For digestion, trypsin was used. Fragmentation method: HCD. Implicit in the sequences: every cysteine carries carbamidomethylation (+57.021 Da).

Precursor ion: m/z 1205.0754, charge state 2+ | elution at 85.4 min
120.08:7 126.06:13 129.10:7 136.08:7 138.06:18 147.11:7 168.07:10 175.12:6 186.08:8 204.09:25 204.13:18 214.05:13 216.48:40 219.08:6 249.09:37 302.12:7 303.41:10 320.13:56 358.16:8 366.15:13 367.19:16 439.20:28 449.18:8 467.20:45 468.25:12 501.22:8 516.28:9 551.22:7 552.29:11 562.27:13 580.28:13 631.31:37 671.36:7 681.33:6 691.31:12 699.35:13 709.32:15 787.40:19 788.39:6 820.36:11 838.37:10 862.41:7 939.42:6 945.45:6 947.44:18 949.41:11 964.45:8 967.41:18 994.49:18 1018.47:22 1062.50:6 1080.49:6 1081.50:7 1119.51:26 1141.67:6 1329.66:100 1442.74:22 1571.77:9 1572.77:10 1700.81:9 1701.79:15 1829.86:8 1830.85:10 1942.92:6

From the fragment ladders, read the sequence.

The precursor at m/z 1205.0754 with charge 2+ has a neutral mass of 2408.136 Da.

Stepping through the y ions from the C-terminus, beginning from water plus a proton (19.018):
y1 147.11: +128.09 = K
y2 204.13: +57.02 = G
y3 367.19: +163.06 = Y
y4 468.25: +101.06 = T
y5 631.31: +163.06 = Y
y(n) 787.40: +156.09 = a gap, perhaps R, or G + V
y(n) 947.44: +160.04 = C(+57.02)
y(n) 1018.47: +71.03 = A
y(n) 1119.51: +101.04 = T
y(n) 1329.66: +210.15 = a gap, perhaps L/I + P
y(n) 1442.74: +113.08 = L/I
y(n) 1571.77: +129.03 = E
y(n) 1700.81: +129.04 = E
y(n) 1829.86: +129.05 = E
Difference between MH+ and the last y ion: 579.28 = an unassigned stretch

b series | from N-terminus | start H+ (1.007):
b2 249.09: +248.08 = a gap, perhaps M(+15.99) + T
b3 320.13: +71.04 = A
b4 467.20: +147.07 = F
b5 580.28: +113.08 = L/I
b6 709.32: +129.04 = E
b7 838.37: +129.05 = E
b8 967.41: +129.04 = E
b9 1080.49: +113.08 = L/I

Putting the steps together: {248.08}AFLEEEL{210.15}TAC{156.09}YTYGK. This is not a full sequence. L = Leu or Ile.

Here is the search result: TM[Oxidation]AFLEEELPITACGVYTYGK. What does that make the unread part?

248.08 = TM[Oxidation] (calculated 248.083)
210.15 = PI (calculated 210.137)
156.09 = GV (calculated 156.090)
The peptide's calculated mass is 2408.128 Da.

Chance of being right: 0.99
Fragment annotation:
mz,ion
147.11,y1
204.13,y2
367.19,y3
468.25,y4
631.31,y5
787.40,y7
947.44,y8
1018.47,y9
1119.51,y10
1329.66,y12
1442.74,y13
1571.77,y14
1700.81,y15
1829.86,y16
1942.92,y17
249.09,b2
320.13,b3
467.20,b4
580.28,b5
709.32,b6
838.37,b7
967.41,b8
1080.49,b9
129.10,y1-H2O
302.12,b3-H2O
449.18,b4-H2O
516.28,b5-CH4SO
562.27,b5-H2O
691.31,b6-H2O
820.36,b7-H2O
949.41,b8-H2O
1062.50,b9-H2O
439.20,a4
552.29,a5
681.33,a6
939.42,a8
219.08,M[Oxidation]A internal
366.15,M[Oxidation]AF internal
120.08,immonium F
136.08,immonium Y
1081.50,b9 iso1
1572.77,y14 iso1
1830.85,y16 iso1